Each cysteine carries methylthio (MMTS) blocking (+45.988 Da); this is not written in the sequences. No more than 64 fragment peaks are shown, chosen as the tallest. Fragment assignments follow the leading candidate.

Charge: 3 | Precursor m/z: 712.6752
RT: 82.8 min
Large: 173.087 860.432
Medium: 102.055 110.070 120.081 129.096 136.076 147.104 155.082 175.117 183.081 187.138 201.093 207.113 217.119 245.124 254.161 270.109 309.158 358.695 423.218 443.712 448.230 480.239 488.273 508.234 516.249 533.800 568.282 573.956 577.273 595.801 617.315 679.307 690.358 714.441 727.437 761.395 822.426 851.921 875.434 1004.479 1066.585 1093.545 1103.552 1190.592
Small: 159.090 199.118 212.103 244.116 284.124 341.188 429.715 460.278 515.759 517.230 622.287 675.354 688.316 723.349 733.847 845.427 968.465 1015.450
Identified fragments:
mz,ion
175.12,y1
448.23,y3
577.27,y4
690.36,y5
761.40,y6
875.43,y7
1004.48,y8
1103.55,y9
733.85,y12^2+
860.43,y14^2+
968.47,y16^2+
688.32,b12^2+
851.92,y14-NH3^2+
284.12,b3-H2O
443.71,b8-H2O^2+
1015.45,b9-H2O
508.23,b9-H2O^2+
622.29,b11-H2O^2+
679.31,b12-H2O^2+
102.06,a1
254.16,int PR
488.27,int PRPH
617.32,int PRPHE
110.07,H immonium
159.09,W immonium
Ranking: {"EATDPRPHEVENAIESWR": "very strong"}
PTMs: none; Chemical formula: C91H138N28O32; Calculated monoisotopic mass: 2135.0032 Da; Mass error: +0.3 ppm; Protein match: F-actin-capping protein subunit alpha-2 (CAPZA2, P28497); Residues whose order the peaks leave open: E1-A2, T3-D4, P5-R6, P7-E9, S16-W17

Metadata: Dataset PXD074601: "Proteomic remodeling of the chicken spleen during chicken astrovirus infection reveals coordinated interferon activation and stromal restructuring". Sample origin: Gallus gallus. Experimental condition: strain: specific-pathogen-free White Leghorn; material: spleen; time: 4 days post-infection. Digest: trypsin. MS used: Q Exactive.